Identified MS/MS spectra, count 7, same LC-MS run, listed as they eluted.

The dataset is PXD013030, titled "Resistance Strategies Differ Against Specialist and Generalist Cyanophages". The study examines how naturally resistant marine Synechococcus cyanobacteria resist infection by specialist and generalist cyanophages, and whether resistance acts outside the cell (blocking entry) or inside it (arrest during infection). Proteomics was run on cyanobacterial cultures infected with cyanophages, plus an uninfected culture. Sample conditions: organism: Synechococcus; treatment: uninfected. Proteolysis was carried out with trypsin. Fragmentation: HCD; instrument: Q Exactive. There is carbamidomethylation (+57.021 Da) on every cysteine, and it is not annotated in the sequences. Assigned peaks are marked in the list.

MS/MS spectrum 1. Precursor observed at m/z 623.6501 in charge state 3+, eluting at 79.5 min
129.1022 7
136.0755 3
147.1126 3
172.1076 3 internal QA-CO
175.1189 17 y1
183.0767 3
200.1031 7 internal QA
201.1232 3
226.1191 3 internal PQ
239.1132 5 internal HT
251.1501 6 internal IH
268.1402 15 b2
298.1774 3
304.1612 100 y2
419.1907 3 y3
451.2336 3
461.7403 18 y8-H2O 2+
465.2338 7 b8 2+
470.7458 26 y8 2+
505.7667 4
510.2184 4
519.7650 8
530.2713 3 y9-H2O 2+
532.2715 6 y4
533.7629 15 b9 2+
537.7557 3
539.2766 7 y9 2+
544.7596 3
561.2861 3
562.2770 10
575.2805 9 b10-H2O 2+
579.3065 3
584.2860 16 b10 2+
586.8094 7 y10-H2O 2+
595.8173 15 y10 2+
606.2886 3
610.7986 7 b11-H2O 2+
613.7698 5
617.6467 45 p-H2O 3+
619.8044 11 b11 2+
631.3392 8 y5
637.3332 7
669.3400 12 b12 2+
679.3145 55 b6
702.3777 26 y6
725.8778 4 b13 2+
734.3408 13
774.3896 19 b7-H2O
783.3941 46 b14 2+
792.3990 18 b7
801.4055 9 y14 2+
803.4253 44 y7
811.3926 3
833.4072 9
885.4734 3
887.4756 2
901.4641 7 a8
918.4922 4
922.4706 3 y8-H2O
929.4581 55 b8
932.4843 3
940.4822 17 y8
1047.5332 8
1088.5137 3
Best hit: (-17.03)-QRPQADIHHTAVIDER, 0.99
Calculated mass: 1867.9289 Da; Explained intensity: 84%

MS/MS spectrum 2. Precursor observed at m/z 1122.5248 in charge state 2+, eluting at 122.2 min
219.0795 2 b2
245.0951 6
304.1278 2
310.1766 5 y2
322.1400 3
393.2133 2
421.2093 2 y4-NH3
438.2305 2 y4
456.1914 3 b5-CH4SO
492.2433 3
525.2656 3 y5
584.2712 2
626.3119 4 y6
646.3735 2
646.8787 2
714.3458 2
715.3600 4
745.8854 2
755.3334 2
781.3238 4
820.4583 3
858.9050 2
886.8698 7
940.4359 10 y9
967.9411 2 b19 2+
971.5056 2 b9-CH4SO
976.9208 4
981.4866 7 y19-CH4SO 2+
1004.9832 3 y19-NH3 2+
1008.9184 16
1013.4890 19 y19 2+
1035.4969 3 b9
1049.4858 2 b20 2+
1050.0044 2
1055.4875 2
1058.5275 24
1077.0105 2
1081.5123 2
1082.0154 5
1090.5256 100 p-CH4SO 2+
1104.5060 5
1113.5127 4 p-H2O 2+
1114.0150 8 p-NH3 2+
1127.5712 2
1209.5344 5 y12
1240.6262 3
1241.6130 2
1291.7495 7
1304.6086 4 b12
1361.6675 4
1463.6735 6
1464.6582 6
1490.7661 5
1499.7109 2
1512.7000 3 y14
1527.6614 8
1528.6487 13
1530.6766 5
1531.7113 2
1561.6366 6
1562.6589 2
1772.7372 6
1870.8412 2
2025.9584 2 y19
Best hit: AM(+15.99)PGM(+15.99)LVFRPGDANETSGAYK, 0.90
Calculated mass: 2243.0351 Da; Explained intensity: 51%

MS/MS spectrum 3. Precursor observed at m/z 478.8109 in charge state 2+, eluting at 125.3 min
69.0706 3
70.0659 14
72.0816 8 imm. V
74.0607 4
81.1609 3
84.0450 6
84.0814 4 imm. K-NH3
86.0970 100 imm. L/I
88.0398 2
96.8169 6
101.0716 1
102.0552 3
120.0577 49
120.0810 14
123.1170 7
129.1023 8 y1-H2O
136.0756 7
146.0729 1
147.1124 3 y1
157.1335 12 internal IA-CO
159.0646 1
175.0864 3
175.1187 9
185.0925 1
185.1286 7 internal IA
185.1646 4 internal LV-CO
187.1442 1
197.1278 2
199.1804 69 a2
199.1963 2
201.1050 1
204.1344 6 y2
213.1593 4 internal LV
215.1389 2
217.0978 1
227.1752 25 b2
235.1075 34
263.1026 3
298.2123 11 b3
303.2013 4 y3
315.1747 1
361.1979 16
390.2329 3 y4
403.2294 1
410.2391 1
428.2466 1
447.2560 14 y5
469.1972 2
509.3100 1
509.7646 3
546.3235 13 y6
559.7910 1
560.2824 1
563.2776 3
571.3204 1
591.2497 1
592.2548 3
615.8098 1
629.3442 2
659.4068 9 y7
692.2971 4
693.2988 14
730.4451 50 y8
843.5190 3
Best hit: LIALVGSVGK, 0.99
Calculated mass: 955.6066 Da; Explained intensity: 59%

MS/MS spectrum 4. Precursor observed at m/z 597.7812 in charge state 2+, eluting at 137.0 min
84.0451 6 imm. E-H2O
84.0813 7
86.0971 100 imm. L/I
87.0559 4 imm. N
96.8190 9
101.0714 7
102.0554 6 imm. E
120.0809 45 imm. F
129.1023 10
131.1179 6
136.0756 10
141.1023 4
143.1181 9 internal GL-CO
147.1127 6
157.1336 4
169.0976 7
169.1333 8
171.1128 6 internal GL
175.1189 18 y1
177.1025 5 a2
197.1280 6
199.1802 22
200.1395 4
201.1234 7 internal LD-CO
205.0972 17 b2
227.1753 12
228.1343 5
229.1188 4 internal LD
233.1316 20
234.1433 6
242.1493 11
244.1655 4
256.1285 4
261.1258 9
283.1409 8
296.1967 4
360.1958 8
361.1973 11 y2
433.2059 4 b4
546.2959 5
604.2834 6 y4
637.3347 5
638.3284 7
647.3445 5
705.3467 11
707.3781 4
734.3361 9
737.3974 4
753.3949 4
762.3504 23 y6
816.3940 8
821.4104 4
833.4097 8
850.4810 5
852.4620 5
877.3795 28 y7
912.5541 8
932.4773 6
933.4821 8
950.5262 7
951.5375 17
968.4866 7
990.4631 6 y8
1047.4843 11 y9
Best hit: FGLDGTNEWR, 0.99
Calculated mass: 1193.5465 Da; Explained intensity: 48%

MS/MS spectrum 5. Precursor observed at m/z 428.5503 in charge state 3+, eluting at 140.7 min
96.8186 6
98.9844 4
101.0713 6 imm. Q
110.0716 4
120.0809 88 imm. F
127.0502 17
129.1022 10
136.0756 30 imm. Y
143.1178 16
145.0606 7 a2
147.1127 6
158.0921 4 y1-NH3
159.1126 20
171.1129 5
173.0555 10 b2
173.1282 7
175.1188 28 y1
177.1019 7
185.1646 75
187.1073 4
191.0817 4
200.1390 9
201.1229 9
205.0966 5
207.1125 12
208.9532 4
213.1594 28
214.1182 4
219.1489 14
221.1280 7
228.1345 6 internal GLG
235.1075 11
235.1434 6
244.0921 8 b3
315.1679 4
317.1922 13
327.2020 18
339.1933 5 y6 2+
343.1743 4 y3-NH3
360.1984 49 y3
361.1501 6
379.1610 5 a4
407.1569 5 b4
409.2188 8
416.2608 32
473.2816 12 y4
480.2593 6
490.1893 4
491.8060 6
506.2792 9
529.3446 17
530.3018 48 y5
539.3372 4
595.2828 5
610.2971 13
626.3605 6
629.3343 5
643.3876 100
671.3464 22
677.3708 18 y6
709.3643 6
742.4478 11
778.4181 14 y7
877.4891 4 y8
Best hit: GDAYVTFGLGQR, 0.99
Calculated mass: 1282.6306 Da; Explained intensity: 37%

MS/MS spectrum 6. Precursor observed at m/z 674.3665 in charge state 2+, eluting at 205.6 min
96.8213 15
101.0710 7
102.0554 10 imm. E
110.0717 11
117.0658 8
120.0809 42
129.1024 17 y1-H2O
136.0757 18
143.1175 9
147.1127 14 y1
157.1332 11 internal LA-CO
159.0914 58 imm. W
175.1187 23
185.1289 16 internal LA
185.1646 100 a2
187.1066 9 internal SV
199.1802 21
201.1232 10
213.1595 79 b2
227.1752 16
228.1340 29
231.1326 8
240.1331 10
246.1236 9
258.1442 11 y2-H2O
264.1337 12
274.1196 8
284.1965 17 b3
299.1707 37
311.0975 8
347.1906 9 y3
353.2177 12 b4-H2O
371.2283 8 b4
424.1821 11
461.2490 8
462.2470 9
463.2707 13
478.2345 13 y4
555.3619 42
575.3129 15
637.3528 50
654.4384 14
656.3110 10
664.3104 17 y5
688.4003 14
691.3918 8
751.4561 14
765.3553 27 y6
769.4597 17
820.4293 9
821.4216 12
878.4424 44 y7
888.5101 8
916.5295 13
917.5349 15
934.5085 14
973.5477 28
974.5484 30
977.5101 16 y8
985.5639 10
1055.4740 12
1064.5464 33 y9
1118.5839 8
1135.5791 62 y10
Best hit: VLASVLTWMAEK, 0.90
Calculated mass: 1346.7268 Da; Explained intensity: 46%

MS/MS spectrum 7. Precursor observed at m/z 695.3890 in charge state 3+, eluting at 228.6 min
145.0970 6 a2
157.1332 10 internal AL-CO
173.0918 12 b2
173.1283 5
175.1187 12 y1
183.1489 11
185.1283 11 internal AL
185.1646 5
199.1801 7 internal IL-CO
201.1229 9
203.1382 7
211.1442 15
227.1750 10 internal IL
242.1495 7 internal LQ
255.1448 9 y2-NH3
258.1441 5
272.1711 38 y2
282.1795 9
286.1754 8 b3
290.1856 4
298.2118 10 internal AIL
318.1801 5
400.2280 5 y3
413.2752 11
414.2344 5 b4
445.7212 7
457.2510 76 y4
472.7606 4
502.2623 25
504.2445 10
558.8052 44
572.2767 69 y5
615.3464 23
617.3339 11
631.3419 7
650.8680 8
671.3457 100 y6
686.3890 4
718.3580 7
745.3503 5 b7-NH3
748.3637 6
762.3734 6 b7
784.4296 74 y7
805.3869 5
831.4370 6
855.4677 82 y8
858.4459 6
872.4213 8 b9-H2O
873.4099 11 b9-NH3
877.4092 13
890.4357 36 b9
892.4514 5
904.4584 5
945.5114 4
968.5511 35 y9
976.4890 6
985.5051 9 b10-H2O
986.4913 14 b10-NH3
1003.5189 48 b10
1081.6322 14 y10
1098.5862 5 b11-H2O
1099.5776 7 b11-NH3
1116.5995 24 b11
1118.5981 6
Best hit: TALQSNFGAILLALVDGQPR, 0.99
Calculated mass: 2083.1426 Da; Explained intensity: 72%